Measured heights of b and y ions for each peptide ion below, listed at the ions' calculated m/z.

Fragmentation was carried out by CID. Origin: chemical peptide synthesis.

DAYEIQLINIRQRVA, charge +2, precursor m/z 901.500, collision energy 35
	345.224:1 <y3>
	350.135:2 <b3>
	473.283:3 <y4>
	479.177:3 <b4>
	485.301:1 <y8++>
	541.843:1 <y9++>
	592.261:2 <b5>
	605.873:1 <y10++>
	629.384:1 <y5>
	662.415:18 <y11++>
	665.362:1 <b11++>
	720.320:2 <b6>
	726.936:2 <y12++>
	729.391:1 <b12++>
	742.468:1 <y6>
	807.442:17 <b13++>
	808.468:9 <y13++>
	833.404:4 <b7>
	843.986:100 <y14++>
	856.511:5 <y7>
	856.976:5 <b14++>
	946.488:1 <b8>
	969.595:1 <y8>
	1060.531:1 <b9>
	1082.679:1 <y9>
	1173.615:1 <b10>
	1210.738:1 <y10>
	1323.822:1 <y11>
	1329.716:3 <b11>
	1452.865:1 <y12>
	1457.775:1 <b12>
	1615.928:1 <y13>

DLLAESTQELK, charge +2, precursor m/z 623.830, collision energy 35
	229.118:29 <b2>
	260.197:8 <y2>
	342.202:48 <b3>
	353.193:1 <y6++>
	389.239:12 <y3>
	413.239:32 <b4>
	417.714:1 <y7++>
	453.232:1 <y8++>
	509.774:51 <y9++>
	517.298:12 <y4>
	542.282:35 <b5>
	566.316:2 <y10++>
	618.346:11 <y5>
	629.314:1 <b6>
	705.378:57 <y6>
	730.362:5 <b7>
	834.420:77 <y7>
	858.420:11 <b8>
	905.457:100 <y8>
	987.463:11 <b9>
	1018.542:29 <y9>
	1100.547:27 <b10>

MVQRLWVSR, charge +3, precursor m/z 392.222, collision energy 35
	175.119:1 <y1>
	181.113:1 <y3++>
	231.116:8 <b2>
	258.142:1 <b4++>
	262.151:2 <y2>
	274.153:1 <y4++>
	314.684:2 <b5++>
	359.175:1 <b3>
	361.219:8 <y3>
	407.723:5 <b6++>
	408.746:6 <y6++>
	457.257:2 <b7++>
	472.775:100 <y7++>
	500.773:1 <b8++>
	515.276:1 <b4>
	522.309:30 <y8++>
	547.299:3 <y4>
	628.360:1 <b5>
	660.383:1 <y5>
	814.439:1 <b6>
	816.484:1 <y6>
	913.508:1 <b7>

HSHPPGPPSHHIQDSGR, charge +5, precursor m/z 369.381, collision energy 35
	113.053:1 <b2++>
	121.391:1 <b3+++>
	153.741:1 <b4+++>
	160.090:1 <y3++>
	175.119:1 <y1>
	181.582:6 <b3++>
	186.092:1 <b5+++>
	205.100:1 <b6+++>
	217.603:1 <y4++>
	225.098:5 <b2>
	230.109:1 <b4++>
	232.140:13 <y2>
	269.801:1 <b8+++>
	271.472:1 <y7+++>
	278.635:1 <b5++>
	281.633:3 <y5++>
	298.812:1 <b9+++>
	307.146:12 <b6++>
	317.158:4 <y8+++>
	319.172:17 <y3>
	338.175:9 <y6++>
	344.498:19 <b10+++>
	346.169:30 <y9+++>
	355.672:21 <b7++>
	362.157:100 <b3>
	390.185:20 <b11+++>
	404.198:11 <b8++>
	406.704:4 <y7++>
	410.871:3 <y11+++>
	427.879:18 <b12+++>
	429.878:3 <y12+++>
	434.199:36 <y4>
	447.714:2 <b9++>
	459.210:1 <b4>
	462.229:19 <y13+++>
	470.566:4 <b13+++>
	475.234:17 <y8++>
	494.580:11 <y14+++>
	508.908:10 <b14+++>
	516.244:8 <b10++>
	518.750:4 <y9++>
	556.263:1 <b5>
	562.258:2 <y5>
	567.276:3 <y10++>
	584.773:3 <b11++>
	613.284:1 <b6>
	615.802:1 <y11++>
	641.315:1 <b12++>
	644.313:1 <y12++>
	675.342:1 <y6>
	692.839:1 <y13++>
	705.345:1 <b13++>
	710.337:1 <b7>
	807.390:1 <b8>
	812.401:1 <y7>
	894.422:1 <b9>
	949.460:1 <y8>

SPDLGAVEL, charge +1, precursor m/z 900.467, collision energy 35
	261.145:1 <y2>
	300.119:4 <b3>
	360.213:1 <y3>
	413.203:6 <b4>
	431.250:1 <y4>
	470.225:8 <b5>
	488.271:3 <y5>
	541.262:35 <b6>
	601.356:8 <y6>
	640.330:100 <b7>
	716.383:2 <y7>
	769.373:82 <b8>
	813.435:2 <y8>

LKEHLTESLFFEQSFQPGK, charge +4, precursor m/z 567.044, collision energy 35
	170.101:1 <b4+++>
	186.118:2 <b3++>
	204.134:3 <y2>
	207.795:1 <b5+++>
	215.126:7 <y4++>
	242.186:4 <b2>
	284.492:7 <b7+++>
	288.661:3 <y5++>
	301.187:80 <y3>
	311.190:8 <b5++>
	313.503:2 <b8+++>
	332.177:11 <y6++>
	351.198:2 <b9+++>
	361.713:4 <b6++>
	371.229:3 <b3>
	396.206:12 <y7++>
	400.220:5 <b10+++>
	426.235:6 <b7++>
	429.246:19 <y4>
	449.243:10 <b11+++>
	460.727:10 <y8++>
	492.257:65 <b12+++>
	508.288:6 <b4>
	526.293:33 <b9++>
	534.261:9 <y9++>
	534.944:62 <b13+++>
	576.314:46 <y5>
	599.827:64 <b10++>
	612.977:21 <b15+++>
	621.372:7 <b5>
	632.316:9 <y16+++>
	663.346:67 <y6>
	664.338:38 <y11++>
	673.361:100 <b11++>
	675.330:6 <y17+++>
	688.014:12 <b17+++>
	722.420:8 <b6>
	737.882:66 <b12++>
	772.375:8 <y13++>
	791.405:22 <y7>
	801.912:30 <b13++>
	822.899:6 <y14++>
	845.428:25 <b14++>
	851.462:2 <b7>
	879.441:1 <y15++>
	918.962:5 <b15++>
	920.447:9 <y8>
	938.494:2 <b8>
	982.991:14 <b16++>
	1012.492:1 <y17++>
	1031.518:1 <b17++>
	1051.578:1 <b9>
	1060.028:1 <b18++>
	1067.516:1 <y9>
	1076.539:1 <y18++>
	1198.647:1 <b10>
	1214.584:1 <y10>
	1327.668:1 <y11>
	1345.715:1 <b11>

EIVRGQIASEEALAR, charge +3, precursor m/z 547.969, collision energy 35
	175.119:9 <y1>
	180.124:1 <y3++>
	243.134:2 <b2>
	246.156:30 <y2>
	249.655:1 <b4++>
	278.166:1 <b5++>
	280.164:2 <y5++>
	342.195:7 <b6++>
	342.202:7 <b3>
	344.685:4 <y6++>
	359.240:47 <y3>
	388.201:35 <y7++>
	398.737:15 <b7++>
	423.719:26 <y8++>
	430.277:66 <y4>
	434.256:28 <b8++>
	477.772:9 <b9++>
	480.261:13 <y9++>
	498.303:3 <b4>
	542.293:1 <b10++>
	555.325:2 <b5>
	559.320:78 <y5>
	572.801:2 <y11++>
	606.815:22 <b11++>
	642.333:22 <b12++>
	650.852:6 <y12++>
	683.383:5 <b6>
	688.362:32 <y6>
	698.875:33 <b13++>
	700.386:26 <y13++>
	734.394:15 <b14++>
	756.928:1 <y14++>
	775.394:100 <y7>
	796.468:7 <b7>
	846.432:33 <y8>
	867.505:11 <b8>
	954.537:2 <b9>
	959.516:3 <y9>
	1083.579:1 <b10>
	1283.659:1 <b12>

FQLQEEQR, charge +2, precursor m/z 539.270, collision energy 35
	175.119:2 <y1>
	276.134:47 <b2>
	281.135:1 <y4++>
	303.178:11 <y2>
	345.164:1 <y5++>
	389.218:14 <b3>
	401.706:3 <y6++>
	432.220:11 <y3>
	465.736:7 <y7++>
	517.277:17 <b4>
	561.263:21 <y4>
	646.320:3 <b5>
	689.321:35 <y5>
	775.362:5 <b6>
	802.405:100 <y6>
	903.421:3 <b7>
	930.464:2 <y7>

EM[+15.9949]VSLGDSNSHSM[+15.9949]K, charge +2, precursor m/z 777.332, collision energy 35
	277.085:8 <b2>
	294.148:4 <y2>
	376.154:7 <b3>
	381.180:18 <y3>
	403.677:1 <y7++>
	463.186:3 <b4>
	489.701:2 <y9++>
	518.239:8 <y4>
	546.243:8 <y10++>
	576.270:6 <b5>
	587.246:6 <b11++>
	589.759:18 <y11++>
	605.271:13 <y5>
	630.762:4 <b12++>
	633.291:2 <b6>
	639.293:24 <y12++>
	704.279:30 <b13++>
	719.314:15 <y6>
	748.318:20 <b7>
	806.346:47 <y7>
	835.350:5 <b8>
	921.373:19 <y8>
	949.393:2 <b9>
	978.395:100 <y9>
	1036.425:2 <b10>
	1091.479:30 <y10>
	1173.484:14 <b11>
	1178.511:44 <y11>
	1260.516:5 <b12>
	1277.579:23 <y12>
	1407.552:5 <b13>

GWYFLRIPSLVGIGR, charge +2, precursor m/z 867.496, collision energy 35
	244.108:1 <b2>
	345.224:1 <y3>
	351.219:1 <y7++>
	399.745:1 <y8++>
	402.246:6 <y4>
	407.171:9 <b3>
	456.287:1 <y9++>
	501.314:4 <y5>
	517.285:1 <b8++>
	534.338:3 <y10++>
	554.240:4 <b4>
	560.801:1 <b9++>
	590.880:3 <y11++>
	614.398:3 <y6>
	617.343:1 <b10++>
	664.414:6 <y12++>
	666.877:2 <b11++>
	667.324:5 <b5>
	695.388:4 <b12++>
	701.430:4 <y7>
	745.946:7 <y13++>
	751.930:1 <b13++>
	780.440:7 <b14++>
	798.483:100 <y8>
	823.425:33 <b6>
	838.985:9 <y14++>
	911.567:50 <y9>
	936.509:14 <b7>
	1033.562:3 <b8>
	1067.668:1 <y10>
	1120.594:7 <b9>
	1180.752:1 <y11>
	1233.678:10 <b10>
	1327.821:1 <y12>
	1332.746:16 <b11>
	1389.768:14 <b12>
	1490.884:1 <y13>
	1502.852:5 <b13>
	1559.873:11 <b14>